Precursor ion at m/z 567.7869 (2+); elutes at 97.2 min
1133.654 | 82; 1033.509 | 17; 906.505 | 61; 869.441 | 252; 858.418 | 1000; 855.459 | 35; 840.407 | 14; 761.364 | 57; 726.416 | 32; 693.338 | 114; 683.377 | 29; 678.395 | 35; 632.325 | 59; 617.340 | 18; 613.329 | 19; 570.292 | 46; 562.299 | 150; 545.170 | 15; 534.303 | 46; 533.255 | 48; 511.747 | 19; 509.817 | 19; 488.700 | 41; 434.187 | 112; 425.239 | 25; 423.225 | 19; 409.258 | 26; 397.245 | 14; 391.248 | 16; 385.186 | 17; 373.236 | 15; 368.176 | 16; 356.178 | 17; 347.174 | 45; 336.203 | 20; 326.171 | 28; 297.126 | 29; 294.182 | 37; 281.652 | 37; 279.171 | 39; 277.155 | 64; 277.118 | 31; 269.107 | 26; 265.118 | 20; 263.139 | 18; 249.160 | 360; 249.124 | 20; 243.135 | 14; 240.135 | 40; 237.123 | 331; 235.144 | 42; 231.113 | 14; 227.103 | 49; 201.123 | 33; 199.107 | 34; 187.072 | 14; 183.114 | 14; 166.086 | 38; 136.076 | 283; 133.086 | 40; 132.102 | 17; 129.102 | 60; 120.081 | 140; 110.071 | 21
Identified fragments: y7 at 858.418 | a2 at 249.160 | immonium Y at 136.076 | int PEVVH at 562.299 | immonium F at 120.081 | int PEVVHM at 693.338 | y3 at 434.187 | b2 at 277.155 | y5 at 632.325 | y6 at 761.364 | int PE at 227.103 | y4 at 533.255 | y1 at 166.086 | int PE-CO at 199.107 | b6-H2O at 683.377 | y2 at 297.126 | int PEV at 326.171 | int HM at 269.107 | int PEVV at 425.239 | immonium H at 110.071 | int VVH at 336.203 | int VHM at 368.176 | y7-H2O at 840.407
Peptide call: IYPEVVHMF [very high]
Modified residues: none
Mass error: +1.1 ppm
Share of listed intensity explained: 61%
Cleavages seen: 7 of 8
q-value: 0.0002
Protein: Serine/threonine-protein phosphatase 2A 56 kDa regulatory subunit gamma isoform (PPP2R5C, Q13362)
Location: 91-99
Organism: Homo sapiens
Order taken from the database: I1-Y2

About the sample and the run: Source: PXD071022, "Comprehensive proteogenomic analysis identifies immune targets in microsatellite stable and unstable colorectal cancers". The sample comes from Homo sapiens. Sample conditions: material: primary tumor tissue (large intestine); clinical group: colorectal adenocarcinoma; extract: HLA class I peptides (W6/32 immunoprecipitation). Data were acquired on peptides that had not been treated with a protease. Spectra from Orbitrap Ascend.